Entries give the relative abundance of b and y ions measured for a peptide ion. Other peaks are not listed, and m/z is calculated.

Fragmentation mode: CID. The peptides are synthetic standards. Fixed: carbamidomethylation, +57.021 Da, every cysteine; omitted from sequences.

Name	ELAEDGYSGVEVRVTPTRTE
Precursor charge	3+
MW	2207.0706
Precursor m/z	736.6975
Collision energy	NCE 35
peak_mz	relative abundance	label
243.134	0.020	b2+
302.158	0.020	y5++
314.171	0.010	b3+
443.214	0.010	b4+
480.267	0.060	y8++
529.801	0.050	y9++
558.241	0.020	b5+
594.323	0.300	y10++
603.310	0.200	y5+
643.857	0.040	y11++
672.367	0.350	y12++
703.333	0.020	b13++
704.357	0.060	y6+
715.884	0.620	y13++
752.868	0.010	b14++
778.325	0.030	b7+
797.415	0.250	y14++
803.426	0.090	y7+
825.926	0.780	y15++
865.357	0.020	b8+
883.439	1.000	y16++
947.961	0.350	y17++
980.492	0.010	b18++
983.479	0.570	y18++
1021.447	0.020	b10+
1031.016	0.030	b19++

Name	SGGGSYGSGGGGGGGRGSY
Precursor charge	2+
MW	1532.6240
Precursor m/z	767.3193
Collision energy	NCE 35
peak_mz	relative abundance	label
259.104	0.010	b4+
326.135	0.010	y3+
346.136	0.030	b5+
482.236	0.050	y4+
509.199	0.060	b6+
513.223	0.030	y13++
539.257	0.100	y5+
566.221	0.020	b7+
594.755	0.090	y14++
596.279	0.170	y6+
604.756	0.120	b16++
633.266	0.050	b17++
638.271	0.050	y15++
653.253	0.250	b8+
666.782	0.100	y16++
676.782	0.160	b18++
695.293	0.250	y17++
710.274	0.220	b9+
723.803	0.020	y18++
824.317	0.330	b11+
881.338	0.730	b12+
938.360	0.030	b13+
968.418	0.450	y12+
995.381	0.020	b14+
1025.439	1.000	y13+
1188.503	0.260	y14+
1208.504	0.050	b16+
1265.525	0.020	b17+
1275.535	0.040	y15+

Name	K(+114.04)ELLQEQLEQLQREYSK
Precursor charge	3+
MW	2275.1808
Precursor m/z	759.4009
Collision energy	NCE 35
peak_mz	relative abundance	label
372.188	0.070	b2+
397.208	0.030	y3+
428.232	0.020	b6++
485.272	0.090	b3+
526.251	0.060	y4+
590.801	0.020	y9++
598.356	0.060	b4+
647.344	0.030	y10++
682.352	0.040	y5+
711.373	0.050	y11++
726.414	0.030	b5+
775.894	0.080	y12++
810.410	0.020	y6+
839.923	0.130	y13++
855.457	0.020	b6+
875.976	0.020	b13++
896.465	0.210	y14++
923.495	0.020	y7+
940.497	0.050	b14++
953.007	1.000	y15++
983.516	0.020	b7+
1017.529	0.090	y16++
1022.029	0.070	b15++
1051.553	0.020	y8+
1065.545	0.040	b16++
1096.600	0.010	b8+
1180.596	0.010	y9+
1225.642	0.010	b9+

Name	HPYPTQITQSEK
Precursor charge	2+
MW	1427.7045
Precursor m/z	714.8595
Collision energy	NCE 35
peak_mz	relative abundance	label
235.119	0.300	b2+
398.182	0.050	b3+
516.272	0.200	y9++
592.294	0.100	y5+
597.804	0.100	y10++
641.807	0.050	b11++
646.330	1.000	y11++
837.425	0.050	b7+
1031.537	0.700	y9+
1194.600	0.800	y10+
1282.606	0.100	b11+
1291.653	0.100	y11+